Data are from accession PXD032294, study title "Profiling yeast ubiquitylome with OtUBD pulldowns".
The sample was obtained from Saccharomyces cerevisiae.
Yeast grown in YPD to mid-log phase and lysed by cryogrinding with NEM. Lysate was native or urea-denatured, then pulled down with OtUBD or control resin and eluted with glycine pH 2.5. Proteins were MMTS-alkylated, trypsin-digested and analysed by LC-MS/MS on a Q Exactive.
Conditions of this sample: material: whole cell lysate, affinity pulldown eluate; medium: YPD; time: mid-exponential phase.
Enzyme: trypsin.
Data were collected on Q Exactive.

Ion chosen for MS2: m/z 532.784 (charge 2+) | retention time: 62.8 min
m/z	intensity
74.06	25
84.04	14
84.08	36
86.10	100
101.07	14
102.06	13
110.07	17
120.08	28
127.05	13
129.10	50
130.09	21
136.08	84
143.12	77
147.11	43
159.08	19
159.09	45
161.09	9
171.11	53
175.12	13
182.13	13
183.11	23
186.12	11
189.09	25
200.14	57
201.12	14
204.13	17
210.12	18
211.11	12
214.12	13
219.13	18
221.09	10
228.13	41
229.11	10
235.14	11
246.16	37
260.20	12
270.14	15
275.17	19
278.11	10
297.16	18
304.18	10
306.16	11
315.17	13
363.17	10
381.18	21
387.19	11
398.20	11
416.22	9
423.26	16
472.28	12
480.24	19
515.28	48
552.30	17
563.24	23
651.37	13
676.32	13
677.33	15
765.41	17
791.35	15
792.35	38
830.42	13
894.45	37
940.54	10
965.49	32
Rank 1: VAENVEYLK (0.99)
Elemental formula: C48H77N11O16
Theoretical neutral mass: 1063.5550 Da
Share of listed intensity explained: 42%
Bonds covered: 8 of 8
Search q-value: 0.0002
Source protein: Alpha-1,3/1,6-mannosyltransferase ALG2 (ALG2, P43636)
Protein positions: 262-270
Observed mass: 1063.553 Da
Order not fixed by the main ion series: none
Labelled peaks: immonium L/I 86.10; immonium Y 136.08; a(2)+ 143.12; b(2)+ 171.11; y(1)-H2O+ 129.10; y(1)+ 147.11; y(7)+ 894.45; immonium K-NH3 84.08; y(8)+ 965.49; y(1)-NH3+ 130.09; y(4)+ 552.30; y(6)+ 765.41; y(3)+ 423.26; immonium E-H2O 84.04; immonium E 102.06; y(5)+ 651.37; y(2)+ 260.20